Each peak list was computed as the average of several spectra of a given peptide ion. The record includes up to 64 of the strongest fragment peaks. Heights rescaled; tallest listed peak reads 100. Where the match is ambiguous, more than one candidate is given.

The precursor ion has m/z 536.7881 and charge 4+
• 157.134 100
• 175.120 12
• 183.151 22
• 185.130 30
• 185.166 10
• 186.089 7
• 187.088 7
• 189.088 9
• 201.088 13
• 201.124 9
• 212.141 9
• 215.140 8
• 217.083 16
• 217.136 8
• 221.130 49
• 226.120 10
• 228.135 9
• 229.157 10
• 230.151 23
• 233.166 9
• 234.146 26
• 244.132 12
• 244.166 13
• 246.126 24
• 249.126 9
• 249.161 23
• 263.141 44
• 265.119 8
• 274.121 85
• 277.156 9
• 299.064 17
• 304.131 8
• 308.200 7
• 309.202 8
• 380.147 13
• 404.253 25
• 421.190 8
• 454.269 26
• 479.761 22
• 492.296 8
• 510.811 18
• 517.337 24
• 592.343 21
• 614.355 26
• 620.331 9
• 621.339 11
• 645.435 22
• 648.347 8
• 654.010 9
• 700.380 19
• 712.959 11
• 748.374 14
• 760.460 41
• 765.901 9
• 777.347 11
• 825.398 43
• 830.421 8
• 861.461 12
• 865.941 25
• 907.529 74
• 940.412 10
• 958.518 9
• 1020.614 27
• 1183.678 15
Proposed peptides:
* ALTKAEMSEYLFDKLGLSK (99%)
Modified residues: none
Chemical formula: C97H158N22O30S
Calculated mass: 2143.1235 Da
Matched intensity: 57%
Protein's organism: Escherichia coli
What each peak is: y2 = 234.146, y4 = 404.253, y5 = 517.337, y6 = 645.435, y7 = 760.460, y8 = 907.529, y8^2 = 454.269, y9 = 1020.614, y9^2 = 510.811, y10 = 1183.678, y10^2 = 592.343, y12^2 = 700.380, y13^2 = 765.901, y14^2 = 830.421, y15^2 = 865.941, y16^3 = 620.331, y17^3 = 654.010, b2 = 185.130, b6 = 614.355, y11-NH3^2 = 648.347, a2 = 157.134, SE-CO internal = 189.088, AE internal = 201.088, LS internal = 201.124, TK-H2O internal = 212.141, LT internal = 215.140, SE internal = 217.083, TK internal = 230.151, DK internal = 244.132, YL-CO internal = 249.161, YL internal = 277.156, SEY internal = 380.147

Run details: The sample was prepared from Escherichia coli. MS2 fragmentation method: HCD.